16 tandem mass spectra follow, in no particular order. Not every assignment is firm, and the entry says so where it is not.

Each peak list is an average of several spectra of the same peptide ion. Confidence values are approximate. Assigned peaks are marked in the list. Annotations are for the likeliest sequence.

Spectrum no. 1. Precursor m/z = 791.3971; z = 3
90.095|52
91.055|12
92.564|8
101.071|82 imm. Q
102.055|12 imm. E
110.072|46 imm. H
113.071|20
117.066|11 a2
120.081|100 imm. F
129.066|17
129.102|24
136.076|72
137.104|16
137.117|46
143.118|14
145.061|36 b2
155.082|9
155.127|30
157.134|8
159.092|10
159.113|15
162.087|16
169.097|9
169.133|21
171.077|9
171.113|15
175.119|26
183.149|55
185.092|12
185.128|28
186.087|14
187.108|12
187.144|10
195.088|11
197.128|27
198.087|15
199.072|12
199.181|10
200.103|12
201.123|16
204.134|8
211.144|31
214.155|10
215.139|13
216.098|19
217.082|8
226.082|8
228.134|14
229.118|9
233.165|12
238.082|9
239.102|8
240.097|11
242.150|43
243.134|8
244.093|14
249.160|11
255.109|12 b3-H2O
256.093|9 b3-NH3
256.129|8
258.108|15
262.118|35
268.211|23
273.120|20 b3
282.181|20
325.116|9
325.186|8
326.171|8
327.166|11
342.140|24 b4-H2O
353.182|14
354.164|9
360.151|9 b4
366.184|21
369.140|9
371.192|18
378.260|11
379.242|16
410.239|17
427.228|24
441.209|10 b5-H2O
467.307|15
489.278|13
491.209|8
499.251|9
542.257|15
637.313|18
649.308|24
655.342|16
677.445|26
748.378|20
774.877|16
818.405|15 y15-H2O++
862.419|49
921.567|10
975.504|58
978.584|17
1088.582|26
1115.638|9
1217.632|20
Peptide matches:
1. SGQSVIFN[+0.9840]ESVDHGPFPLAQLK[+0.9840]	30%
2. SGQSVIFNESVDHGPFPLAQ[+0.9840]LK[+0.9840]	30%

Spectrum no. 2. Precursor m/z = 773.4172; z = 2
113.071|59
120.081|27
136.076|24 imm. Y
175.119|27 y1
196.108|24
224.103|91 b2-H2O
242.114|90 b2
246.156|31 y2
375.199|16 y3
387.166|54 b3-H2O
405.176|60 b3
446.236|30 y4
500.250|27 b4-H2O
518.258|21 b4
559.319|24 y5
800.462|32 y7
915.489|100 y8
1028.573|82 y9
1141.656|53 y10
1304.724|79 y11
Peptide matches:
1. [+42.0106]-AQYLIDQLLAEAR	99%
Explained intensity: 88%
Order taken from the database: A1-Q2, Q7-L8

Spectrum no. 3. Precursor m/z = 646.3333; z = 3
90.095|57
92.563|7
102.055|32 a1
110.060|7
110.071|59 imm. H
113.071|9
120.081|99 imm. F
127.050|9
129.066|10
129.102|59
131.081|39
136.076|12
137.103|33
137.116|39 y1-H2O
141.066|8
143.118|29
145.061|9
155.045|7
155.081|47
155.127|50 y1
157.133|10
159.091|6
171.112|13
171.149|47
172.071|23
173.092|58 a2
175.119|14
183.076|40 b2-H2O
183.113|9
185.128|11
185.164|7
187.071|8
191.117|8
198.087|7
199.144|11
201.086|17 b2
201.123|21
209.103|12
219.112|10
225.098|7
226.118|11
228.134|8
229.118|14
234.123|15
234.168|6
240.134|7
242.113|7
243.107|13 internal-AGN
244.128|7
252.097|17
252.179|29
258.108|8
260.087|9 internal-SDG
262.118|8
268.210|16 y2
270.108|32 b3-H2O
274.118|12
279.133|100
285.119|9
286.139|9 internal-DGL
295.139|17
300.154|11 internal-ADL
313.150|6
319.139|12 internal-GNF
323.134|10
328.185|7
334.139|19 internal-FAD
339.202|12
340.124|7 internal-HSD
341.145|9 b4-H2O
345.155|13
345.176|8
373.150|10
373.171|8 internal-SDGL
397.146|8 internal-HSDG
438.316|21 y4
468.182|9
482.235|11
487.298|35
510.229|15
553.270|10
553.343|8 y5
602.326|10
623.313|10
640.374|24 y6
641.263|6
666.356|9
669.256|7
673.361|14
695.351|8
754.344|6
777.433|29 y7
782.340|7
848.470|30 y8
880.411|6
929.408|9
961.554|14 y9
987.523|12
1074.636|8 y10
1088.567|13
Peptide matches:
1. EASAGNFADLLAHSDGLIK[+8.0142]	99%
Explained intensity: 38%
Order taken from the database: E1-A2, S3-D9, G16-L17

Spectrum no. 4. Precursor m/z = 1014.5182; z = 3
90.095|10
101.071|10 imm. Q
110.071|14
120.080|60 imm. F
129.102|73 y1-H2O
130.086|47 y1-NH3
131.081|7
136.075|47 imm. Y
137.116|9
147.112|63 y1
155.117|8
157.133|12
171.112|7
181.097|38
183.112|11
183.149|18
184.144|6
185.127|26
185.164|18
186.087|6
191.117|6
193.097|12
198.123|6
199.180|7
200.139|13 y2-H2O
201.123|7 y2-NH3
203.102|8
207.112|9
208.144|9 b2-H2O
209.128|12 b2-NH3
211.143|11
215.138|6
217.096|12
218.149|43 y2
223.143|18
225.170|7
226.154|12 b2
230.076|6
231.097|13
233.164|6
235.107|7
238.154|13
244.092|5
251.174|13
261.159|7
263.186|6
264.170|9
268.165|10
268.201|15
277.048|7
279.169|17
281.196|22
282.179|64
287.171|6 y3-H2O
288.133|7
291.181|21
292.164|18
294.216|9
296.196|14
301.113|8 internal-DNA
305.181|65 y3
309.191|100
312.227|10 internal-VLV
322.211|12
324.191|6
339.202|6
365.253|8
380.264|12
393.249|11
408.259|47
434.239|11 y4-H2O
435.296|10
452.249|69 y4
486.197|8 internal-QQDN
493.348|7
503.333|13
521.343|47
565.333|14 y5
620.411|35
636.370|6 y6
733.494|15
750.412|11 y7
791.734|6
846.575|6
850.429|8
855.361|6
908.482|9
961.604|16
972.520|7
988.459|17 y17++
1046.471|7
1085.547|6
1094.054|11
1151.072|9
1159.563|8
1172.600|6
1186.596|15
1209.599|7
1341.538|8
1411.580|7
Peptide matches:
1. KPM[+57.0215]VLVILDGYGYREEQQDNAIFSAK	60%
2. KPMVLVILD[+57.0215]GYGYREEQQDNAIFSAK	15%

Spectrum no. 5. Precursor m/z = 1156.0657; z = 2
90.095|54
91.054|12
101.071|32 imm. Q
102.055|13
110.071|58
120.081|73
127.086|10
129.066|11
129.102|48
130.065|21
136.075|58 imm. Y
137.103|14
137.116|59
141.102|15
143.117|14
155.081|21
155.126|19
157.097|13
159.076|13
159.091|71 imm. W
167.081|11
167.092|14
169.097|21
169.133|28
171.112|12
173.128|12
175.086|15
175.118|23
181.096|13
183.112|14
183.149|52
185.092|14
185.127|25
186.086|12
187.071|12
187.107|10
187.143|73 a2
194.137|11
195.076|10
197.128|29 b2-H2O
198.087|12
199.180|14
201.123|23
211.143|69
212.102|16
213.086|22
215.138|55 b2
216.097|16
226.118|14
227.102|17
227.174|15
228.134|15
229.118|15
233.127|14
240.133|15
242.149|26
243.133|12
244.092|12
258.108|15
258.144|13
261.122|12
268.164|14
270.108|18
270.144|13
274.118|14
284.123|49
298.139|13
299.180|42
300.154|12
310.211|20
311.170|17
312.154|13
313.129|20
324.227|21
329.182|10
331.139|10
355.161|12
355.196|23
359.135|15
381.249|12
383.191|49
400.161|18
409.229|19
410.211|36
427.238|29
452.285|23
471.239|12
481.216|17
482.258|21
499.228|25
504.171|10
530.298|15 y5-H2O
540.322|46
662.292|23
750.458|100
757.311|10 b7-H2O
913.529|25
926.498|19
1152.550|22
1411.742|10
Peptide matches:
1. TLSDWDGVW[+15.9949]QSVYPLLQSGK[+15.9949]	45%
2. TLSDW[+15.9949]DGVWQSVYPLLQSGK[+15.9949]	10%

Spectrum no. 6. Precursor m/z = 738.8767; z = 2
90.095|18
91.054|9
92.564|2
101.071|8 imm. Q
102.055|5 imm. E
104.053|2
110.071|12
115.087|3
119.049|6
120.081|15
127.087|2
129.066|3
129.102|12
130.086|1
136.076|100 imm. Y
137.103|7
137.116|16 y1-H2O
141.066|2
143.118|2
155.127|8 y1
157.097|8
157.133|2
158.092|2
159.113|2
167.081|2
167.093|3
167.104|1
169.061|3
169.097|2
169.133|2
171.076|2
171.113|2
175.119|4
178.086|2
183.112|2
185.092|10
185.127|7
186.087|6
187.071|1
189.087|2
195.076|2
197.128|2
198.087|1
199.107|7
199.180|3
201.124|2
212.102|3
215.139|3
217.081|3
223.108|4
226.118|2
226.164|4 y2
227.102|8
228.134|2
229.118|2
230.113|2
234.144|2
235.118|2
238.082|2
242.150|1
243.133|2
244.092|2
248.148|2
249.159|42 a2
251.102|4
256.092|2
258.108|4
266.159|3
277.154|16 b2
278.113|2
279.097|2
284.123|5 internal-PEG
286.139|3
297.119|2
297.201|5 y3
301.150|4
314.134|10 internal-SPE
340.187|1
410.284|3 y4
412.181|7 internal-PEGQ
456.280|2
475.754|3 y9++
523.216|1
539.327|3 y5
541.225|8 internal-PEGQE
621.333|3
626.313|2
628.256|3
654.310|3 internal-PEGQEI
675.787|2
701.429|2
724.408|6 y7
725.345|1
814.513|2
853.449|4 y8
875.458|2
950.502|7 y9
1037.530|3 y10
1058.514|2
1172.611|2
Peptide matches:
1. YLYSPEGQEIAAK[+8.0142]	99%
Explained intensity: 49%
Order taken from the database: Y1-L2, G7-Q8

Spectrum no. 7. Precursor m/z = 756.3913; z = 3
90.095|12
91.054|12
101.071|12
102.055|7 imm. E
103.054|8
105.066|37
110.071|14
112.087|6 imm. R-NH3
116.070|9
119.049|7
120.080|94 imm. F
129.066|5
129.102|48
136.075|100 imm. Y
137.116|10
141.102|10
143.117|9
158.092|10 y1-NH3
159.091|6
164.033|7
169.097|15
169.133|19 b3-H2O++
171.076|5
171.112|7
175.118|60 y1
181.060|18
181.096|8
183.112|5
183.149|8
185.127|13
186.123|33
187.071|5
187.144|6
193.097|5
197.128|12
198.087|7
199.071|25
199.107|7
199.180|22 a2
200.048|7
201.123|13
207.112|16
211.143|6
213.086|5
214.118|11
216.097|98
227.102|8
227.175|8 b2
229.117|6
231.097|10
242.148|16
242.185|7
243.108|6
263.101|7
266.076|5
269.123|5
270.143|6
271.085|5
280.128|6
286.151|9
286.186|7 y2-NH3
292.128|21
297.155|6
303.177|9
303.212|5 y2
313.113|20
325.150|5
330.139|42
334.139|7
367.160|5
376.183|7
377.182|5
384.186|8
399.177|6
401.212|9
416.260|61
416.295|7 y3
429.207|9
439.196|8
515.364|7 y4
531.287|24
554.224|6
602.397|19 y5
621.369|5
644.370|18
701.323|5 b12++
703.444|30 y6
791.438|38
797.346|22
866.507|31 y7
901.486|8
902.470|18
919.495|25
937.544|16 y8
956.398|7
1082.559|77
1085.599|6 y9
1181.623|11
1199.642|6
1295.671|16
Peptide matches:
1. LLKEEGYSFDF[+0.9840]AYTSVLKR	99%
Explained intensity: 29%
Order taken from the database: K3-D10

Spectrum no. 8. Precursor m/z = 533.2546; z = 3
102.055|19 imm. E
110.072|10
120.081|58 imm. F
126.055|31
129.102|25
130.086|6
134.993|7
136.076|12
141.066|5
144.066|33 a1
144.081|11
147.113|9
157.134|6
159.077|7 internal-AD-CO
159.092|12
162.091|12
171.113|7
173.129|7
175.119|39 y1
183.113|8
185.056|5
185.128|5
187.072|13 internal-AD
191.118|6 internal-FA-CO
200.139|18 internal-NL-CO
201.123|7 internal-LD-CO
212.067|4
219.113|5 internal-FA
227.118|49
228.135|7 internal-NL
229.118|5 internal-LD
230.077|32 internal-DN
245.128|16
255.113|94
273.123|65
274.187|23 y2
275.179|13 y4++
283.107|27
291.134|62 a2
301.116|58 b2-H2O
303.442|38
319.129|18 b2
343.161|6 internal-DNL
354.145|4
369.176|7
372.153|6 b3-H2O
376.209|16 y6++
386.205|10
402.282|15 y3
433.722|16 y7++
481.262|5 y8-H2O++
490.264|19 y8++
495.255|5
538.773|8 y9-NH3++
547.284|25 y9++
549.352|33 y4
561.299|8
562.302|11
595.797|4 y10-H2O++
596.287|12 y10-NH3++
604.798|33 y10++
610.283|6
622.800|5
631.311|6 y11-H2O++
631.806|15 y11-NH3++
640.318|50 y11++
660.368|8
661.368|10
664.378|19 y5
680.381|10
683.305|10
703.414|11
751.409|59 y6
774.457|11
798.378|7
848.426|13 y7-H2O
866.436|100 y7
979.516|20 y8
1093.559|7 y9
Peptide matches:
1. [+42.0106]-EFADNLDSDFKVR	99%
Explained intensity: 61%
Order taken from the database: E1-F2

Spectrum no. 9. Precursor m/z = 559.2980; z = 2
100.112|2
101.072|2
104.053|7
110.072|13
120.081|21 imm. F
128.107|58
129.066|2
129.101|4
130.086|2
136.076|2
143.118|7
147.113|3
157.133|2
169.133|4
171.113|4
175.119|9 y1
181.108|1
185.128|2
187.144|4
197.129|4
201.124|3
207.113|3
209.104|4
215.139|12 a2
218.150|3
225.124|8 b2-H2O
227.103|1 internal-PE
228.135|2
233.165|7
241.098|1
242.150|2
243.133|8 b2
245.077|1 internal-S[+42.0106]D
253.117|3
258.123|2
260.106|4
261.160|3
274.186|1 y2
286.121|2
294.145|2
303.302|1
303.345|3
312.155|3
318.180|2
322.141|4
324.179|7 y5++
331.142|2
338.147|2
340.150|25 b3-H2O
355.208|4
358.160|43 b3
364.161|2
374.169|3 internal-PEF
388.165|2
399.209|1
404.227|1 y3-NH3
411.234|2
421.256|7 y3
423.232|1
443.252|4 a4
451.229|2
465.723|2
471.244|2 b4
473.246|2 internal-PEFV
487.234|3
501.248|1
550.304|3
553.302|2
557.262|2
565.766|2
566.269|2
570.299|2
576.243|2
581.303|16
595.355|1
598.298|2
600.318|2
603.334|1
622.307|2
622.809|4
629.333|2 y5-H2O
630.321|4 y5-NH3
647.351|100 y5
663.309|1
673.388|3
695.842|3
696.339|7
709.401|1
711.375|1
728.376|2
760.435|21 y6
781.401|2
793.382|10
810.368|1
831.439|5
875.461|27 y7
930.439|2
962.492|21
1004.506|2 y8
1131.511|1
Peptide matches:
1. IS[+42.0106]DIPEFVR	99%
Explained intensity: 51%
Order taken from the database: P5-E6

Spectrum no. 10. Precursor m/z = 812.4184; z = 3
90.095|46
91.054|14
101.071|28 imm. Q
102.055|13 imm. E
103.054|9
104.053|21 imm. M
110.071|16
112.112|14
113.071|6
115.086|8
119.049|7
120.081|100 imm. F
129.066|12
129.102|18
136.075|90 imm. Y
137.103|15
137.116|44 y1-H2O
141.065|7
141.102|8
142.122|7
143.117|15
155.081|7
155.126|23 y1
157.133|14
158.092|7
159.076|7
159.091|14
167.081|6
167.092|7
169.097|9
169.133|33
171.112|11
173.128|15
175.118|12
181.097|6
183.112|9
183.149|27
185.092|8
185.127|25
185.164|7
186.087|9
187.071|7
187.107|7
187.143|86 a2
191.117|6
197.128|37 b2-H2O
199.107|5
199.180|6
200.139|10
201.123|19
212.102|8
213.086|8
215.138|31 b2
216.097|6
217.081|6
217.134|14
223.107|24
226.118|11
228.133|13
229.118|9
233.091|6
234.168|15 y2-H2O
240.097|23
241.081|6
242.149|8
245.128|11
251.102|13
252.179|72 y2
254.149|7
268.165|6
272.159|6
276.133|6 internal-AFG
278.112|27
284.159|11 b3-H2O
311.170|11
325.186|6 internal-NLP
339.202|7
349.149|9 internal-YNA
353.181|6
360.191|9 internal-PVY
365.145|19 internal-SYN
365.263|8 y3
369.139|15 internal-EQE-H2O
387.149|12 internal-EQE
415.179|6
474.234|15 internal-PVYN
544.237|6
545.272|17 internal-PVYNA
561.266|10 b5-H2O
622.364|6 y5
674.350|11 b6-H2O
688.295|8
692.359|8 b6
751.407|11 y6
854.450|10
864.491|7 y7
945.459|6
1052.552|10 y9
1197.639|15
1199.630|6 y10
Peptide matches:
1. TISYNLPVYNAFGMIEQEIPK[+8.0142]	99%
Explained intensity: 49%
Order taken from the database: T1-I2, S3-L6, P7-A11, G13-M14, Q17-E18

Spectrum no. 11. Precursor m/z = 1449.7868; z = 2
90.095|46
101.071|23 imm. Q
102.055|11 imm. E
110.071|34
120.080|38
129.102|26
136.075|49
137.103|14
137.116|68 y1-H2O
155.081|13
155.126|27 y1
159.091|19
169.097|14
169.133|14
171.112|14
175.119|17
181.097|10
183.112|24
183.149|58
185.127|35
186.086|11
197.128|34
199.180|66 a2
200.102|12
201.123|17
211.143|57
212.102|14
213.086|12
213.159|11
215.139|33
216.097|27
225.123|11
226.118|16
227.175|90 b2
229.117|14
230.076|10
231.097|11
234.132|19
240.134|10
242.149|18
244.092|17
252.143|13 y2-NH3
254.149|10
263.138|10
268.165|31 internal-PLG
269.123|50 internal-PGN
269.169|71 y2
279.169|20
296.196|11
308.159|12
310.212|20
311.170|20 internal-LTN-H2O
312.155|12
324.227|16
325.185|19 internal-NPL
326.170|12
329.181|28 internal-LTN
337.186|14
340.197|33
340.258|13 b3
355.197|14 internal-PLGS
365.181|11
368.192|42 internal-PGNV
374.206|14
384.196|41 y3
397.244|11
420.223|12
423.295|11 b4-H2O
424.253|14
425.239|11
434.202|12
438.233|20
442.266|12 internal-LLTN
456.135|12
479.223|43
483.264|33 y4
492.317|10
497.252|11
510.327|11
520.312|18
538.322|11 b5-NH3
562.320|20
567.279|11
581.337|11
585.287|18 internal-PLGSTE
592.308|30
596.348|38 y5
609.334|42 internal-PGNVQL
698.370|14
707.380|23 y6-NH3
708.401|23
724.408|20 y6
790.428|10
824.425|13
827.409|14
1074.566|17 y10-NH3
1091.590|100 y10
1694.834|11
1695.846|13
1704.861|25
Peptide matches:
1. LLLTNPLGSTELELNAQPGNVQLVDNK[+8.0142]	90%
Explained intensity: 41%
Order taken from the database: T4-Q17, P18-V21

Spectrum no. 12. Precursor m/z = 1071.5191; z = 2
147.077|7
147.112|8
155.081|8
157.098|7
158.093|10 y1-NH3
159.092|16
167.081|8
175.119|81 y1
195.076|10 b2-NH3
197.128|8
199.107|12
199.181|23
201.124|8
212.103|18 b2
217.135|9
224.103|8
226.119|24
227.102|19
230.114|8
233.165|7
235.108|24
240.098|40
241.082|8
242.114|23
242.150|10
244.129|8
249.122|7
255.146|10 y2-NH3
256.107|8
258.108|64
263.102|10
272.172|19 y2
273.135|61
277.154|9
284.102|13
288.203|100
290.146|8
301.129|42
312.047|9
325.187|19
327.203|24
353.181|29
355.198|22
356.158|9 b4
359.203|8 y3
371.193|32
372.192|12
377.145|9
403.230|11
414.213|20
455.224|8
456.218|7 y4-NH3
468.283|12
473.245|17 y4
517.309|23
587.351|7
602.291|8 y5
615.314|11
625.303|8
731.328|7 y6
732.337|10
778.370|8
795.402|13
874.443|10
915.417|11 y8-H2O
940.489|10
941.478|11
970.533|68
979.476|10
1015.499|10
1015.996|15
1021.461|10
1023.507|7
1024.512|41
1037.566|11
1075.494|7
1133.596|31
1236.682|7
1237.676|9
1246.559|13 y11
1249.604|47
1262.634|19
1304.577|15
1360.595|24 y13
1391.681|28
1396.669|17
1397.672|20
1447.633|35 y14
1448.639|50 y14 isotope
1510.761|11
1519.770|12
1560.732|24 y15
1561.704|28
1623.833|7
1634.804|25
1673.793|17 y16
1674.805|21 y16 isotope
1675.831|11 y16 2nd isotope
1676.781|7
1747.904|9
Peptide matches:
1. NPSGIILSGGPESTTEENSPR	99%
Explained intensity: 23%
Order taken from the database: N1-P2, S3-G4, P11-T15

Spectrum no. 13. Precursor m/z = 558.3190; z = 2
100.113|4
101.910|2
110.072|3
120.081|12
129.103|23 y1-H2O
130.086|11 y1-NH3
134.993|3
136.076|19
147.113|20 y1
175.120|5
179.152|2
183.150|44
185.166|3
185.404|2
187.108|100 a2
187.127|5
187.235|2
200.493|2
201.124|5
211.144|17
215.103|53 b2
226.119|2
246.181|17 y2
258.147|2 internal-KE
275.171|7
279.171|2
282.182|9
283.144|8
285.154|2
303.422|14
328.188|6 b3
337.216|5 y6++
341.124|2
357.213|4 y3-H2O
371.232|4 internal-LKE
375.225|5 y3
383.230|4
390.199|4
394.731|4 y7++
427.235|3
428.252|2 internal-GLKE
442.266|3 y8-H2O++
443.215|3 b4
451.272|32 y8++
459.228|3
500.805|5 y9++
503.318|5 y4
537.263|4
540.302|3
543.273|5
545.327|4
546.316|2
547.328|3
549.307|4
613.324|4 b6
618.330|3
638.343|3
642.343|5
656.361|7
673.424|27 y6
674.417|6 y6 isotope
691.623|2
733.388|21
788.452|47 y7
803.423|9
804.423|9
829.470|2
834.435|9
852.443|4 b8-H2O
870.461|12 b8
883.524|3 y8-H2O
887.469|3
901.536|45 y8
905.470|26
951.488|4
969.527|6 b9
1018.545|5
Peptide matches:
1. DVLDGLKEVK	99%
Explained intensity: 59%
Order taken from the database: G5-L6

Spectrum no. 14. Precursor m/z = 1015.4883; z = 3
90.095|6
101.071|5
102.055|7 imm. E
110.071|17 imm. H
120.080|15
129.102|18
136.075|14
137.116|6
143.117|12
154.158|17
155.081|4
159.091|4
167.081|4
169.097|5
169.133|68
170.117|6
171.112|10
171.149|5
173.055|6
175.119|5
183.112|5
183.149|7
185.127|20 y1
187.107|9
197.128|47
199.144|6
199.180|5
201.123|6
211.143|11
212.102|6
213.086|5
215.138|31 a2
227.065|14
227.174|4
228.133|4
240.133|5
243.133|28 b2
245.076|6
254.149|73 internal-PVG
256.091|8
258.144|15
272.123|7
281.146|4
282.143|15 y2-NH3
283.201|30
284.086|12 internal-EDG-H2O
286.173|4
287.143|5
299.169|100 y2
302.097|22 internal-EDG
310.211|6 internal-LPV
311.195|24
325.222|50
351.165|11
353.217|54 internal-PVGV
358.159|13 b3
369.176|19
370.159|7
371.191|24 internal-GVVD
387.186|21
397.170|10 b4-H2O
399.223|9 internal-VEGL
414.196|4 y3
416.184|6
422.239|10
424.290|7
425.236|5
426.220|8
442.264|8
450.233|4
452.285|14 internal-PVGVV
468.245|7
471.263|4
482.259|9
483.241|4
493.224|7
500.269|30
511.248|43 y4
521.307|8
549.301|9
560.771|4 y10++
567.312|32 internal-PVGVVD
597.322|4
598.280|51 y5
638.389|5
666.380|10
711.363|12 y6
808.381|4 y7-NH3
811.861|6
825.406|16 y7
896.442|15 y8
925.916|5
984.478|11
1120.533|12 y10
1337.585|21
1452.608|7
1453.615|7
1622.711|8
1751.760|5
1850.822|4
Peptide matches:
1. LEDGLPVGVVDVVEGLDGC[+58.0055]HSANISPDNR[+10.0083]	90%
Explained intensity: 46%
Order taken from the database: L1-E2, G4-C19, H20-S21

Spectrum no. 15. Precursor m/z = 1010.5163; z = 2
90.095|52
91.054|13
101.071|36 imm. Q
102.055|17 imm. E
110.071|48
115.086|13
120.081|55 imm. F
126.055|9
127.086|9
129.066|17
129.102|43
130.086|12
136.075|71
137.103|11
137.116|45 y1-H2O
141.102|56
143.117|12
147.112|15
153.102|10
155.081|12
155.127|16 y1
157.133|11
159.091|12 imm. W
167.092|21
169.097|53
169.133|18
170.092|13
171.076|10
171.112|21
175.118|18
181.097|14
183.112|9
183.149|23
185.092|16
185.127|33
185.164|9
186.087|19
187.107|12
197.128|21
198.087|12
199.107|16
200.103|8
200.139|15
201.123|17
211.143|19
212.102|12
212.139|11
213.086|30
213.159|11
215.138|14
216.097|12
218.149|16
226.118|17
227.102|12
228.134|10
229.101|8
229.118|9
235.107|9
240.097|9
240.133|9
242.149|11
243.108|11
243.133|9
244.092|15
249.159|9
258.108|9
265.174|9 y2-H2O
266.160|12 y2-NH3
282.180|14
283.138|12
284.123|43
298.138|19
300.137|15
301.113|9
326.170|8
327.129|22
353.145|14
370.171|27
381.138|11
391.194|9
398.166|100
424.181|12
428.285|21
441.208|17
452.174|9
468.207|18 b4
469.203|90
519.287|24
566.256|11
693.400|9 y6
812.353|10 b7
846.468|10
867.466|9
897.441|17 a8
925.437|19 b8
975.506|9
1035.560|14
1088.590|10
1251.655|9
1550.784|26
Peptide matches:
1. R[+10.0083]GEDASWLPAFSPAELQK[+8.0142]	90%
Explained intensity: 14%
Order taken from the database: R1-D4, A5-W7, P9-S12, P13-Q17

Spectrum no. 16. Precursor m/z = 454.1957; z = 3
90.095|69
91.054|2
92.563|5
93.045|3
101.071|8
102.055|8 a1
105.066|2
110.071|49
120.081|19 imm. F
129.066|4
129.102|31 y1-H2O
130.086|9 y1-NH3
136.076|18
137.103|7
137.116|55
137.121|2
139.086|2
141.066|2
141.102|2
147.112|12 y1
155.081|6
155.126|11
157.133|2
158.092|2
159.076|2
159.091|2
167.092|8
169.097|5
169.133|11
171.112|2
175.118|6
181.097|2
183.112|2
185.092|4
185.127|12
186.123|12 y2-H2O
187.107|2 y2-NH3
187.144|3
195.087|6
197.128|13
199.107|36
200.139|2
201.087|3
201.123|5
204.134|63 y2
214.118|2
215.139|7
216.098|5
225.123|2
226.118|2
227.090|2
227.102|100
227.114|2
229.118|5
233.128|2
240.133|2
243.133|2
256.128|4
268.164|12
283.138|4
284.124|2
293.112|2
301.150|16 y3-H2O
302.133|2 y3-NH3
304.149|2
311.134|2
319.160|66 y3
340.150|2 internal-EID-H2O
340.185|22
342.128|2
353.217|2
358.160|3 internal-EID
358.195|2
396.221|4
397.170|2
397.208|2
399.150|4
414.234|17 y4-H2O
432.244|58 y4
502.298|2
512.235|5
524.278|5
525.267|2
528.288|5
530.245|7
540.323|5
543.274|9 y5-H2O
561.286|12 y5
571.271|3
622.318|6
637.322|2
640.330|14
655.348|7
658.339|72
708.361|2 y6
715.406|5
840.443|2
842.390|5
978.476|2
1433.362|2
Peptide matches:
1. EM[+15.9949]GFDGFEIDGK	99%
Explained intensity: 32%
Order taken from the database: E1-G6

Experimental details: In terms of species, the sample is from Escherichia coli. MS/MS fragmentation: HCD.